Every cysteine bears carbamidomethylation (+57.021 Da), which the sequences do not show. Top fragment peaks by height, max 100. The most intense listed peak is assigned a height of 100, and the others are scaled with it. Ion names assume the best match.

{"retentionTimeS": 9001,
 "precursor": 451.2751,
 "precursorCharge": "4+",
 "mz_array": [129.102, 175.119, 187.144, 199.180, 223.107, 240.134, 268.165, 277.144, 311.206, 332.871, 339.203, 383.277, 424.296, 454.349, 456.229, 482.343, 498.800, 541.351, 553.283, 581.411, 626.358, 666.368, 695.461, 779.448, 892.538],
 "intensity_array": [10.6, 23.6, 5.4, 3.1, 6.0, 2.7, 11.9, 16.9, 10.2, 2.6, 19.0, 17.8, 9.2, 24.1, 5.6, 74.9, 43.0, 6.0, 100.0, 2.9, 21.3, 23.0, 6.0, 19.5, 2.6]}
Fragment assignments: y(1) at 175.119; y(5)++ at 277.144; b(6)-NH3++ at 311.206; b(3) at 383.277; a(4) at 454.349; y(4) at 456.229; b(4) at 482.343; y(5) at 553.283; b(5) at 581.411; y(6) at 666.368; b(7) at 695.461; y(7) at 779.448; y(8) at 892.538
Sequences that fit:
#1 RLLVVGGAGSLLLPSGHR (confidence 0.99)
Modifications: none
Elemental formula: C80H140N26O21
Theoretical neutral mass: 1801.0686 Da
Share of listed intensity explained: 70%
Source protein: NAD-binding protein (PP_1392, Q88N24)
Species: Pseudomonas putida
Observed mass: 1801.071 Da
Residues whose order the peaks leave open: R1-L3, A8-S10, S15-H17

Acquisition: Sampled organism(s): Pseudomonas putida KT2440. Experimental condition: strain: PaW85 (KT2440 isogenic); material: whole cells; genotype: rluA deletion; medium: M9 glucose + casamino acids; time: mid-log phase. For digestion, trypsin was used. Spectra from LTQ Orbitrap XL.